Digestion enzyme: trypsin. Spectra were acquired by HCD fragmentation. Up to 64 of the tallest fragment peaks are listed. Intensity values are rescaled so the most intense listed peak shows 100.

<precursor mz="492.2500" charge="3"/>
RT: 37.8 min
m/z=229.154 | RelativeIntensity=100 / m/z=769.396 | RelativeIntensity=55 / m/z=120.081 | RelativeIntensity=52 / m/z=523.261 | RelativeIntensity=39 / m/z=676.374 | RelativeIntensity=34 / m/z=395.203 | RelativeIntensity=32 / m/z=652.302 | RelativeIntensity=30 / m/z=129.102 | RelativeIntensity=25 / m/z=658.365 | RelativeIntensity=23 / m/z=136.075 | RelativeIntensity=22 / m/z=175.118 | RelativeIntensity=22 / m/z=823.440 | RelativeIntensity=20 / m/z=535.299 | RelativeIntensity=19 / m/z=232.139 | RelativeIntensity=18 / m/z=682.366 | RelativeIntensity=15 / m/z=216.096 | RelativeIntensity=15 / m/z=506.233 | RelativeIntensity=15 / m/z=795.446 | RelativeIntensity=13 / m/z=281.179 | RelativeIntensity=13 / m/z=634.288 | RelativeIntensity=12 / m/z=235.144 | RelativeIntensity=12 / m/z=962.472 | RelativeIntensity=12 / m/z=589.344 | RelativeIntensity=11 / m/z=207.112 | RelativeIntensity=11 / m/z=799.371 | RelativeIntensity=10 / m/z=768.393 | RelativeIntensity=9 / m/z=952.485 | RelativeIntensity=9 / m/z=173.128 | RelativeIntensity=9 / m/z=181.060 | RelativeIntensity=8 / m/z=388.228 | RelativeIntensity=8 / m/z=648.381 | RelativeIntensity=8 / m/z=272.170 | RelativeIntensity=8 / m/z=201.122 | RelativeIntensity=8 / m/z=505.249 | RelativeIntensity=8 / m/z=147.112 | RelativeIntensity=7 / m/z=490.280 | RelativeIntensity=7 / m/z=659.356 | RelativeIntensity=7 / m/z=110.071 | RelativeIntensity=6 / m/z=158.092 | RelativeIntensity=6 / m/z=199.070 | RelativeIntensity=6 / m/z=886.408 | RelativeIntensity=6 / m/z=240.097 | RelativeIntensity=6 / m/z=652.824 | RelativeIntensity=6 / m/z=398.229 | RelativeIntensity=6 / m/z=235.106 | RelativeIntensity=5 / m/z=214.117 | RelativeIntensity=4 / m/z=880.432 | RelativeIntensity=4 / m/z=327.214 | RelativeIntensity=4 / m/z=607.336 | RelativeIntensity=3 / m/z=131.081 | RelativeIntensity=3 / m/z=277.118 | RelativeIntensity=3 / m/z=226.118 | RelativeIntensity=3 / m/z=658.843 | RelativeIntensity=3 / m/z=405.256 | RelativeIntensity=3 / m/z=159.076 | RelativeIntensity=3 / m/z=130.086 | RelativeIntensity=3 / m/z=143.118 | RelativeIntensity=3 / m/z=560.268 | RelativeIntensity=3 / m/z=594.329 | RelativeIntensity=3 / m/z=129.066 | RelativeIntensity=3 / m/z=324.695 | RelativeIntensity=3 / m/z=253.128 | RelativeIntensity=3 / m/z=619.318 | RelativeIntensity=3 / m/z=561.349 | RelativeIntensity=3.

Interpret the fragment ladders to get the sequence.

The precursor's neutral mass is 1473.728 Da, given m/z 492.2500 and charge 3+.

In the y series, reading runs from the C-terminus and begins at water plus a proton (19.018):
y1 175.118: +156.100 = R
y2 232.139: +57.021 = G
y3 395.203: +163.064 = Y
y4 523.261: +128.058 = Q
y5 652.302: +129.041 = E
y6 799.371: +147.069 = F
y7 886.408: +87.037 = S
Difference between MH+ and the last y ion: 588.33 = an unassigned stretch

b series (read from the N-terminus; start 1.007, a proton):
b 327.214: +326.207 = an unassigned stretch
b 490.280: +163.066 = Y
b 589.344: +99.064 = V
b 676.374: +87.030 = S
b 823.440: +147.066 = F
b 952.485: +129.045 = E

Sequence with mass gaps: {326.207}YVSFEQYGR.

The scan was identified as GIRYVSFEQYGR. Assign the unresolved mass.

326.207 = GIR (calculated 326.207)
Its calculated mass is 1473.736 Da, and the precursor gives 1473.728.

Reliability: 99%
Identified fragments: Imm-F at 120.081, Imm-Y at 136.075, a2 at 143.118, y1-NH3 at 158.092, y1 at 175.118, int SF-CO at 207.112, y2 at 232.139, int SF at 235.106, int FE at 277.118, b3 at 327.214, y3 at 395.203, b4 at 490.280, y4-H2O at 505.249, y4-NH3 at 506.233, y4 at 523.261, a5 at 561.349, b5 at 589.344, y5-H2O at 634.288, a6 at 648.381, y5 at 652.302, y10^2 at 652.824, b6-H2O at 658.365, b6 at 676.374, a7 at 795.446, y6 at 799.371, b7 at 823.440, y7 at 886.408, b8 at 952.485